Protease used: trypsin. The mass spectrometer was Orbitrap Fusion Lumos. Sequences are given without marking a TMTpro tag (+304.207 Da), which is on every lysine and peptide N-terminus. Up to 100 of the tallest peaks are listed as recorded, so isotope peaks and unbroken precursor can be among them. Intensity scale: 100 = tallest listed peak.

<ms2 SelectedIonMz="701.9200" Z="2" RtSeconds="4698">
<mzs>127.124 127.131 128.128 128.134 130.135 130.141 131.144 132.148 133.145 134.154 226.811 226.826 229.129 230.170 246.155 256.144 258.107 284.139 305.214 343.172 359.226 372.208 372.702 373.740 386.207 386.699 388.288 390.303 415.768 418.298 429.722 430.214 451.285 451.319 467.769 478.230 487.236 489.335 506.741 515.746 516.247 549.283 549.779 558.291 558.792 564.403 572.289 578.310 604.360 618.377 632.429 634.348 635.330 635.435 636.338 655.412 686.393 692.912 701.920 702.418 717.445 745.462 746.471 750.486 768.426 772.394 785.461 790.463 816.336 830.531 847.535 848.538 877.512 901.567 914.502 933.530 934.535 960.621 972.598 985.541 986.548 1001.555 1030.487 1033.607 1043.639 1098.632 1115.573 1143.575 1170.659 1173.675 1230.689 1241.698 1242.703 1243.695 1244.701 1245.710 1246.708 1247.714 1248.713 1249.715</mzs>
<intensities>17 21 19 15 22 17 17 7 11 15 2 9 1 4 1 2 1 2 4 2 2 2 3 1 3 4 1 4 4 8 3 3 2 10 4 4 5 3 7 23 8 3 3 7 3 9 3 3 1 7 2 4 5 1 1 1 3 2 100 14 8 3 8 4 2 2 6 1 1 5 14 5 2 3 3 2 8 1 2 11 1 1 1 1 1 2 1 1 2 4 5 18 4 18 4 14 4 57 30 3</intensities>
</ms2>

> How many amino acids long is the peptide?
11 amino acid residues.

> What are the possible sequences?
LAEVLAAANAR - confident, 99%

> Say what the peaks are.
246.155 is y2; 686.393 is y7; 785.461 is y8; 914.502 is y9; 985.541 is y10; 418.298 is b1; 489.335 is b2; 618.377 is b3; 717.445 is b4; 830.531 is b5; 901.567 is b6; 972.598 is b7; 1043.639 is b8; 229.129 is y2-NH3; 343.172 is y3-NH3; 390.303 is a1; 692.912 is p-H2O^2; 701.920 is p^2; 305.214 is cleaved tag; 127.124 is reporter ion; 127.131 is reporter ion; 128.128 is reporter ion; 128.134 is reporter ion; 130.135 is reporter ion; 130.141 is reporter ion; 131.144 is reporter ion; 132.148 is reporter ion; 133.145 is reporter ion; 134.154 is reporter ion; 702.418 is p^2 M+1; 986.548 is y10 M+1

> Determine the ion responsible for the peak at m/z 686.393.
That's y7 at m/z 686.393, in other words the last 7 residues (LAAANAR), charge 1+.